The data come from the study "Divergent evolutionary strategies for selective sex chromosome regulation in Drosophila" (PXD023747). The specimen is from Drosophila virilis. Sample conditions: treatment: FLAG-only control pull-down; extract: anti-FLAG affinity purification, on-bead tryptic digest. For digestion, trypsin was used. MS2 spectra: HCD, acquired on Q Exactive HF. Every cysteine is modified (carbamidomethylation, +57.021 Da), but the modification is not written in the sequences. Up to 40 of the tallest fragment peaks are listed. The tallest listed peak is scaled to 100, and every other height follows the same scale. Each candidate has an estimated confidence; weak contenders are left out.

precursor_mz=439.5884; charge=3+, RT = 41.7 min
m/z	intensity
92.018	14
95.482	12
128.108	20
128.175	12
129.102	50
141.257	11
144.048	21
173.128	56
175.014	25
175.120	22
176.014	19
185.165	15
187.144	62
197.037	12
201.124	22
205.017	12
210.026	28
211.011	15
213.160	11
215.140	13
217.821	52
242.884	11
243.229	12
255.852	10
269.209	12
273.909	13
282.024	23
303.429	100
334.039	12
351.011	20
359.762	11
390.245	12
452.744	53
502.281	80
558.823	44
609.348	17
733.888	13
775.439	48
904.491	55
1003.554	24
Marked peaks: 173.13 [a2], 175.12 [y1], 185.17 [int. IV-CO], 187.14 [int. TI-CO], 201.12 [b2], 213.16 [int. IV], 215.14 [int. TI], 390.25 [y3], 452.74 [y8++], 502.28 [y9++], 558.82 [y10++], 609.35 [y11++], 775.44 [y7], 904.49 [y8], 1003.55 [y9]
Leading candidate: VTIVEDAAKSKR - 0.99
PTMs: none | Calculated monoisotopic mass: 1315.7460 Da | From protein: Exosome complex component RRP40 (Dvir\GJ22758, B4LVK2) | Residues: 14-25 | Measured neutral mass: 1315.743 Da | Stretches of unproven order: D6-K9, S10-K11